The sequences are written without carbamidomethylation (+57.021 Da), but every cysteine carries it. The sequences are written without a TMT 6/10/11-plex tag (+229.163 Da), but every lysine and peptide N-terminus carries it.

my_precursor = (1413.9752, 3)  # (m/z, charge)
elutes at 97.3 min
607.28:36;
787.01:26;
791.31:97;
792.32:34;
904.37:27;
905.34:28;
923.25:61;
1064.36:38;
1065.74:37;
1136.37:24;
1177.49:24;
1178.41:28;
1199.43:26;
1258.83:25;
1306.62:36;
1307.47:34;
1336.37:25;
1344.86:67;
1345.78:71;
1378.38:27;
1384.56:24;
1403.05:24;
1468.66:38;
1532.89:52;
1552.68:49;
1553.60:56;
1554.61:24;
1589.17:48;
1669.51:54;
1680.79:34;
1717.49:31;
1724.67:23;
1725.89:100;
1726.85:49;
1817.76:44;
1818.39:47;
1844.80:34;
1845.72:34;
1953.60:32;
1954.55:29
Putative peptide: VYDESIQLEHEGTNPCSVNNGDCSQLCLPTSETTR (prob. 90%)
Modifications: only the fixed ones | Error: +1.0 ppm | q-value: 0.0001 | Taxon: Mus musculus | Measured neutral mass: 4238.904 Da
Peak assignments: 791.31 (y7) | 904.37 (y8) | 1064.36 (y9) | 1177.49 (y10) | 1552.68 (y13) | 1724.67 (y15) | 1817.76 (y32^2) | 607.28 (b3) | 1306.62 (b9) | 787.01 (b11^2) | 1844.80 (b14) | 1258.83 (b20^2) | 1344.86 (b22^2) | 1589.17 (y28^2 or b26^2) | 792.32 (y7 iso1) | 1307.47 (b9 iso1) | 1553.60 (y13 iso1) | 1845.72 (b14 iso1)

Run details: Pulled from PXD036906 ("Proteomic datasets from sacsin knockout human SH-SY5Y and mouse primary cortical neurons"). The biological source of the sample is Mus musculus. Protease used: trypsin. Peptides were fragmented with CID. Fragments were measured at unit resolution, so match them within 0.5 m/z.